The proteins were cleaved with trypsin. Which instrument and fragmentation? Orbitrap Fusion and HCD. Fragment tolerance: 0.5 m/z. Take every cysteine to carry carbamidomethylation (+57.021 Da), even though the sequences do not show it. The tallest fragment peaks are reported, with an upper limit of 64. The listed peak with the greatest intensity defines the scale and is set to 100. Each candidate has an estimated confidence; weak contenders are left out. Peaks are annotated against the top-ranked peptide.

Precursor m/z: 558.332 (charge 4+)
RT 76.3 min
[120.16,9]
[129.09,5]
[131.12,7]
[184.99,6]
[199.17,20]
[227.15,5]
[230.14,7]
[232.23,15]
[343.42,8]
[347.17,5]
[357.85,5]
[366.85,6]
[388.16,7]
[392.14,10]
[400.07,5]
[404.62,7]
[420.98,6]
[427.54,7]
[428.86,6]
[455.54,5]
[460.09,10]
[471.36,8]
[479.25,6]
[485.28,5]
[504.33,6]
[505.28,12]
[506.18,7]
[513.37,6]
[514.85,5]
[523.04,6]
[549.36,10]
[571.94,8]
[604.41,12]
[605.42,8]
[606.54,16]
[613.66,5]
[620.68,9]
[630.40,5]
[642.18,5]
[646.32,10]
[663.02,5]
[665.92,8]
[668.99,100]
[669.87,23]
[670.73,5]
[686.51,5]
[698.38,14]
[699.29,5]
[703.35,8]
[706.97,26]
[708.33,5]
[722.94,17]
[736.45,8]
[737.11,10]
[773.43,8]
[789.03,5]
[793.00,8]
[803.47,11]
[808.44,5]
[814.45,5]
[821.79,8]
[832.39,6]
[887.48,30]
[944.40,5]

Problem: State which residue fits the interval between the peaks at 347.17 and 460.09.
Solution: Between the peaks lies a gap of 112.92, matching leucine or isoleucine (L/I), for which the residue mass is 113.08.

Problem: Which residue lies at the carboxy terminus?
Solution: That is arginine (R).

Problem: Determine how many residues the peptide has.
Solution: It contains 21 residues.

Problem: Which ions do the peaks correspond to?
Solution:
- 232.23: y2 +GR
- 347.17: y3 +D
- 460.09: y4 +L
- 646.32: y6 +GE
- 698.38: y13^2+
- 803.47: y15^2+ +PL
- 227.15: b2 +LI
- 630.40: b12^2+
- 736.45: b14^2+ +LV
- 793.00: b15^2+ +L
- 199.17: a2
- 668.99: y19^3+ or y12^2+

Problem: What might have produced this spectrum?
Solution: LIGARDPLGIRPLVLGELDGR
Confidence: very strong

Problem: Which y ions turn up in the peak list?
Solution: y2, y3, y4, y6, y13 and y15.

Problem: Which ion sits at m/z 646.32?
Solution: The ion at m/z 646.32 is y6, corresponding to the last 6 residues (GELDGR), charge 1+.

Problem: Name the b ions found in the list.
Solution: b2, b12, b14 and b15.

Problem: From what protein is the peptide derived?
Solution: Amidophosphoribosyltransferase (purF, A0A1S1P706), residues 191 to 211.